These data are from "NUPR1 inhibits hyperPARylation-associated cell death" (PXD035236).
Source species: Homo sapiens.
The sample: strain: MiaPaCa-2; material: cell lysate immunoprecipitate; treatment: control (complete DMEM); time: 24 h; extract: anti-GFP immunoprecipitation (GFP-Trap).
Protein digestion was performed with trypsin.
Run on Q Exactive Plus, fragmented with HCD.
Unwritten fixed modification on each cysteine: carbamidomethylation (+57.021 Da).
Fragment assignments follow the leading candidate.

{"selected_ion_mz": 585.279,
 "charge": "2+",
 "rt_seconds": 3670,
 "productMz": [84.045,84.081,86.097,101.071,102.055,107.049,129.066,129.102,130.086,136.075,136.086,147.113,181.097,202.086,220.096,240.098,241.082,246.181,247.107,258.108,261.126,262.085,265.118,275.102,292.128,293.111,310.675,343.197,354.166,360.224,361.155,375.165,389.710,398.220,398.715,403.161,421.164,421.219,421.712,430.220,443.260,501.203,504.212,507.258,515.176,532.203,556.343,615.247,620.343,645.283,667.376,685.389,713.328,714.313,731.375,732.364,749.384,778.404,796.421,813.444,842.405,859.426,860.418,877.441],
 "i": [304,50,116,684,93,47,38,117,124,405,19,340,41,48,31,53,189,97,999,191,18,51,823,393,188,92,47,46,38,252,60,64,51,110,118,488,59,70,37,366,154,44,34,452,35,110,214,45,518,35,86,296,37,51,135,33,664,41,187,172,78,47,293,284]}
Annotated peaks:
  147.11 y1
  246.18 y2
  360.22 y3
  507.26 y4
  620.34 y5
  310.68 y5^2+
  749.38 y6
  877.44 y7
  293.11 b2
  129.10 y1-18
  130.09 y1-17
  343.20 y3-17
  443.26 y4-64
  556.34 y5-64
  685.39 y6-64
  731.38 y6-18
  732.36 y6-17
  813.44 y7-64
  859.43 y7-18
  860.42 y7-17
  430.22 y7-18^2+
  275.10 b2-18
  403.16 b3-18
  532.20 b4-18
  645.28 b5-18
  102.06 a1
  265.12 a2
  240.10 internal QE-18
  258.11 internal QE
  261.13 internal LM[Oxidation]
  262.09 internal M[Oxidation]N
  292.13 internal YQ
  361.16 internal M[Oxidation]NV
  375.17 internal LM[Oxidation]N
  504.21 internal ELM[Oxidation]N
  84.05 immonium E-18
  84.08 immonium K-17
  86.10 immonium L/I
  101.07 immonium Q
  136.08 immonium Y
Peptide: EYQELM[Oxidation]NVK, 0.99
Modified residues: oxidation on M6 | Molecular formula: C50H80N12O18S | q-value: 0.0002 | Observed mass: 1168.543 Da | Order not fixed by the main ion series: E1-Y2